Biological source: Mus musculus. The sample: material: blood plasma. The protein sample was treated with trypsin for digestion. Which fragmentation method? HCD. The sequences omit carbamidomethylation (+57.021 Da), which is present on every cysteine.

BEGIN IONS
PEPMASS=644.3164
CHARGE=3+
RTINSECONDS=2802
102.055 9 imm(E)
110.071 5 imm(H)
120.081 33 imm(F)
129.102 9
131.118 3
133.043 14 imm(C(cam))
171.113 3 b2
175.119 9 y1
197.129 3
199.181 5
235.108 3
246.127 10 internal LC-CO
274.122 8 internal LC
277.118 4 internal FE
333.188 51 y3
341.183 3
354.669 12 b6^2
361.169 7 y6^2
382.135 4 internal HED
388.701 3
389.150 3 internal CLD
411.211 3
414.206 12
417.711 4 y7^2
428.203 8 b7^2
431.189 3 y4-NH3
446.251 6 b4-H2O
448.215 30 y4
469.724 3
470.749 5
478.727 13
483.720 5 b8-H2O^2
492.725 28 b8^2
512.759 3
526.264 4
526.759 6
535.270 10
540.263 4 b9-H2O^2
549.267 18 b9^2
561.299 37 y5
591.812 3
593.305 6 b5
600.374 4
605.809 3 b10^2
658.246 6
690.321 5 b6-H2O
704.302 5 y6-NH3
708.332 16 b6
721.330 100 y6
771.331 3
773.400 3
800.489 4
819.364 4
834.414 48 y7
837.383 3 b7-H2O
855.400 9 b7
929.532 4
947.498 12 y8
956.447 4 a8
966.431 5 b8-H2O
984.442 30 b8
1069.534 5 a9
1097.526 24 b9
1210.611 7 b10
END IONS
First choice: GLK(fo)HEDFELLCLDGTR
Probability: 0.80
Alternatives: (fo)-GLKHEDFELLCLDGTR (confidence 0.10)
Protein: Inhibitor of carbonic anhydrase (Inhca, Q9DBD0)
Precursor neutral mass: 1929.927 Da